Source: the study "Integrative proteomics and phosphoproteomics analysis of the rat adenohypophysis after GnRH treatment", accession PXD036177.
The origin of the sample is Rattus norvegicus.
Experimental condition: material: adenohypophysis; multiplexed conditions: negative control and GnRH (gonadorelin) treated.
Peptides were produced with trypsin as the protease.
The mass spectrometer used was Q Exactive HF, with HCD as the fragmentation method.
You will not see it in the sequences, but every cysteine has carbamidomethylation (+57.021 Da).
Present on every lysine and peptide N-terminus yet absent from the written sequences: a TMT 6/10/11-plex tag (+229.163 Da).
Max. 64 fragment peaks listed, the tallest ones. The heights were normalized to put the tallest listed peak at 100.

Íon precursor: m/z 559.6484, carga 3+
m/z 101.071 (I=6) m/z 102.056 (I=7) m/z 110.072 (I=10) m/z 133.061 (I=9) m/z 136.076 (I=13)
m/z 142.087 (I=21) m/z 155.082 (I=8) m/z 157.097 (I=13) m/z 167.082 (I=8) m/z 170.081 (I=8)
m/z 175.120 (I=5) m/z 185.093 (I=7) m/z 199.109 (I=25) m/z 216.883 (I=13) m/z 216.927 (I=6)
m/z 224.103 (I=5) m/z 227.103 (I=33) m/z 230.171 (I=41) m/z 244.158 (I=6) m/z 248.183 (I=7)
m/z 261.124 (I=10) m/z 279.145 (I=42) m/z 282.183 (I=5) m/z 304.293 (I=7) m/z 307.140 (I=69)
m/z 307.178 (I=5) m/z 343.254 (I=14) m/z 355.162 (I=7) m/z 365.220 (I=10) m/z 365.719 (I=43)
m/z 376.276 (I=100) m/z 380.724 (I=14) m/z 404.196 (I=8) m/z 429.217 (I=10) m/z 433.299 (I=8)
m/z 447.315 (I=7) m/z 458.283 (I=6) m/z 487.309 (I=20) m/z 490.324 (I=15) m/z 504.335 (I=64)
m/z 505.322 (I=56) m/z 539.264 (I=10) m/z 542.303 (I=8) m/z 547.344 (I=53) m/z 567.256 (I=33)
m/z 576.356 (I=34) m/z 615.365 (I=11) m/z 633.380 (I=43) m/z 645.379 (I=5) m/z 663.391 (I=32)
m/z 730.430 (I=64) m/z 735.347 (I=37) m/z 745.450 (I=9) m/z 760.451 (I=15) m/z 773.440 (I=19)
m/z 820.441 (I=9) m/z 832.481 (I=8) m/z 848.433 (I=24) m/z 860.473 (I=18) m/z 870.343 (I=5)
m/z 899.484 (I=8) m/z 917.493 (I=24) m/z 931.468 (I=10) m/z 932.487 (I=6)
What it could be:
  LFGPESGPSAEK, 99%
Explained intensity: 38%
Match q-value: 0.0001
Precursor neutral mass: 1675.923 Da
Order not fixed by the main ion series: P4-E5
Annotated peaks: 376.276 y1; 505.322 y2; 547.344 b3; 230.171 tag ion; 576.356 y3; 663.391 y4; 917.493 b7; 487.309 y2-H2O; 773.440 b5; 860.473 b6; 490.324 b2; 343.254 b1; 380.724 y5^2; 745.450 a5; 899.484 b7-H2O; 832.481 a6; 102.056 immonium E; 244.158 y2-H2O^2; 645.379 y4-H2O